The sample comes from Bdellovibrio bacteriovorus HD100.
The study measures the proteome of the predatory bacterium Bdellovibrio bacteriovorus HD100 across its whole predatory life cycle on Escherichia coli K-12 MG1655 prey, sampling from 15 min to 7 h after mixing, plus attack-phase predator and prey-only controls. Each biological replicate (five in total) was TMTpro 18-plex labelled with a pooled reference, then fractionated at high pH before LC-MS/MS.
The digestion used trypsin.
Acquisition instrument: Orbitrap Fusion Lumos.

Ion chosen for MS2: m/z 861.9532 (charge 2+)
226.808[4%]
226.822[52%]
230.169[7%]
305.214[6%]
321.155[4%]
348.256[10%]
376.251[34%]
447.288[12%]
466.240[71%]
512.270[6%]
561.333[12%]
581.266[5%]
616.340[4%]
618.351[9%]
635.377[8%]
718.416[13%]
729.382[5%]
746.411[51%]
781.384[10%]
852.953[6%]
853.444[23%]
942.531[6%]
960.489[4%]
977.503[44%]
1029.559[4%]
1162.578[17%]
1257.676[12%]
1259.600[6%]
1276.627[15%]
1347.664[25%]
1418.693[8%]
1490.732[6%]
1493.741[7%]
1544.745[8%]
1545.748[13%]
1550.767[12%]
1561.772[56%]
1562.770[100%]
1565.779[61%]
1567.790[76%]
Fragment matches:
466.24 → y3
581.27 → y4
781.38 → y6
977.50 → y8
1162.58 → y10
1276.63 → y11
1347.66 → y12
376.25 → b1
447.29 → b2
561.33 → b3
618.35 → b4
746.41 → b5
942.53 → b7
1029.56 → b8
1257.68 → b10
321.16 → y2-17
1259.60 → y11-17
729.38 → b5-17
348.26 → a1
718.42 → a5
852.95 → precursor-18^2+
853.44 → precursor-17^2+
512.27 → int. PVSLD
305.21 → whole tag
Best candidate: [TMTpro]-AANGQPVSLDQYR (prob. 90%)
Theoretical neutral mass: 1721.9021 Da | Explained intensity: 49% | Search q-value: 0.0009 | Neutral mass: 1721.892 Da | Order not shown by the fragments: P6-V7, Q11-R13